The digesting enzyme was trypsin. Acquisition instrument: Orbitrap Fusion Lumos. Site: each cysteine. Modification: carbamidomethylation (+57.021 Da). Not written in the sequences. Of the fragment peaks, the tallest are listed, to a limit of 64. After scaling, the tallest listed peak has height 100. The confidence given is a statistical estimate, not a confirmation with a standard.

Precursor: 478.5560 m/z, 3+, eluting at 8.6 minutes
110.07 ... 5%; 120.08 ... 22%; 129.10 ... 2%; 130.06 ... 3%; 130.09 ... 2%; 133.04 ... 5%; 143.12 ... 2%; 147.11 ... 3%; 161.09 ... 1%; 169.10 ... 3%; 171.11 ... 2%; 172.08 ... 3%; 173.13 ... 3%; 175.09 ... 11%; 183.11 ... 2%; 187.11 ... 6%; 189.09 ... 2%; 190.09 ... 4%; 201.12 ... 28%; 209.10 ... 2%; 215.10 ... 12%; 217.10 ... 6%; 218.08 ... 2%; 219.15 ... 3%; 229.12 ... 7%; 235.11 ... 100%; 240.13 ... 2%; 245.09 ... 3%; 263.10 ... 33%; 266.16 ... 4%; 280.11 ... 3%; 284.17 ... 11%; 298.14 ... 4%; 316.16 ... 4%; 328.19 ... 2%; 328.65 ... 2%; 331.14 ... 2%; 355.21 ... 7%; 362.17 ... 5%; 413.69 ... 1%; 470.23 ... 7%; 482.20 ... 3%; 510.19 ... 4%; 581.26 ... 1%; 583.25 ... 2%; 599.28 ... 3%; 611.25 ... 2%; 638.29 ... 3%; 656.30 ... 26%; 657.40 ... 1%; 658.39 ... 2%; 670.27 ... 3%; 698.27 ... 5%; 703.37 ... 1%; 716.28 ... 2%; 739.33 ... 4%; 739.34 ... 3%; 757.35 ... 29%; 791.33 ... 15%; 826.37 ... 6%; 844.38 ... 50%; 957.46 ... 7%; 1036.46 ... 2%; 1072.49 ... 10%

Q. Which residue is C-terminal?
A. Lysine [K].

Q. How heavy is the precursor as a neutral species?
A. Multiplying (m/z − 1.00728) by 3 gives a neutral mass of 1432.646 Da.

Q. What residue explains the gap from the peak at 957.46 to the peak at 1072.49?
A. The observed gap, 115.03, agrees with the residue mass of aspartate (D), 115.03.

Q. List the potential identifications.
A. DFVDLSTGEDAHK - confident

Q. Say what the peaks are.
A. 110.07 immonium H; 120.08 immonium F; 129.10 y1-18; 130.09 y1-17; 147.11 y1; 161.09 int ST-28; 173.13 int LS-28; 183.11 int LS-18; 187.11 int VD-28; 189.09 int ST; 201.12 int LS; 209.10 int AH; 215.10 int VD; 229.12 int DL; 235.11 a2; 245.09 b2-18; 263.10 b2; 266.16 y2-18; 284.17 y2; 328.19 int VDL; 328.65 y6(2+); 355.21 y3; 362.17 b3; 413.69 y8-18(2+); 470.23 y4; 581.26 y5-18; 599.28 y5; 638.29 y6-18; 656.30 y6; 739.34 y7-18; 757.35 y7; 826.37 y8-18; 844.38 y8; 957.46 y9; 1072.49 y10

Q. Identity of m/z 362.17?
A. The peak at m/z 362.17 is b3: the first 3 residues (DFV), charge 1+.

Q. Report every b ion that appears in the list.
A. b2 and b3.

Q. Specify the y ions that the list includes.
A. y1, y2, y3, y4, y5, y6, y7, y8, y9 and y10.

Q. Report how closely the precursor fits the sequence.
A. Using the theoretical m/z of 478.5563, one obtains an error of -0.6 ppm.